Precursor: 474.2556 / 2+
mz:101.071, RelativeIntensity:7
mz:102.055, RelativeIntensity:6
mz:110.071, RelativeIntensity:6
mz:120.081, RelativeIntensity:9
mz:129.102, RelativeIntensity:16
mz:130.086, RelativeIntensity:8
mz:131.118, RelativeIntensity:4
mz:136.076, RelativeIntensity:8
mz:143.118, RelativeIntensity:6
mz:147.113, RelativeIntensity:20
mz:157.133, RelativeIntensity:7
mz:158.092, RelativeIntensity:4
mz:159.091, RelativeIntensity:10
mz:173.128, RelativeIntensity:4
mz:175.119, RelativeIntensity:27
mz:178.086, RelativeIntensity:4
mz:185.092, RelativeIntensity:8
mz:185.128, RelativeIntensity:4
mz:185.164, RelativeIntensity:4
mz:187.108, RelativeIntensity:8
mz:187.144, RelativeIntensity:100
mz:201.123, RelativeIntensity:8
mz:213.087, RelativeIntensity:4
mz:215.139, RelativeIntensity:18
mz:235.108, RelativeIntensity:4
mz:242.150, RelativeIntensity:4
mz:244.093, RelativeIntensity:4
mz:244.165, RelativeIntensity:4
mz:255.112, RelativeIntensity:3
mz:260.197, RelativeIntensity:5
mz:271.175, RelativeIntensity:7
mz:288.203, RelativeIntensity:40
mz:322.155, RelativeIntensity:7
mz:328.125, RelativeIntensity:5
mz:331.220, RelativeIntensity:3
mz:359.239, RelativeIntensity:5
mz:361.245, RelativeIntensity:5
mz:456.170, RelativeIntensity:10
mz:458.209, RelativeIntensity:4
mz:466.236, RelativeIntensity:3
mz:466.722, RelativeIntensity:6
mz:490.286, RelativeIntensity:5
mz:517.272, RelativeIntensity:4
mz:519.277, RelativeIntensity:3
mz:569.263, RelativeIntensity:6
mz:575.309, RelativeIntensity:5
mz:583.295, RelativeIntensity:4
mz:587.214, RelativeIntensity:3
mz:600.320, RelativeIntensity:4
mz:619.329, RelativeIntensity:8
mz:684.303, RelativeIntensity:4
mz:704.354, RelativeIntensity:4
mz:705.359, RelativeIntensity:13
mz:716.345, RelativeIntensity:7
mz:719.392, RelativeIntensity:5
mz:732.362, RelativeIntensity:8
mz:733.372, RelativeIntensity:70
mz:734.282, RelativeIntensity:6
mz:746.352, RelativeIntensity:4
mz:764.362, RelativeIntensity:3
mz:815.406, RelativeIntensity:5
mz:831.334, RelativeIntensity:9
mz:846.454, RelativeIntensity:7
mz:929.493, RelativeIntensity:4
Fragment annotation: 102.055 is immonium E, 129.102 is y1-H2O, 130.086 is y1-NH3, 147.113 is y1, 187.144 is a2, 215.139 is b2, 244.093 is int NE, 260.197 is y2, 361.245 is y3, 490.286 is y4, 619.329 is y5, 716.345 is y6-NH3, 733.372 is y6, 846.454 is y7
What it could be:
1. TLNEETIK (confident)
Modified residues: none
Elemental formula: C40H70N10O16
Calculated monoisotopic mass: 946.4971 Da
Mass error: -0.5 ppm
Matched intensity: 46%
Backbone bonds with an ion: 7 of 7
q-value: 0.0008
Precursor neutral mass: 946.497 Da
Order not shown by the fragments: none

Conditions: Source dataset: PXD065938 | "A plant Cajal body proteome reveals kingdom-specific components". Sample from Nicotiana benthamiana. enzyme=trypsin. The software merged each recognised isotope cluster into one peak at charge 1.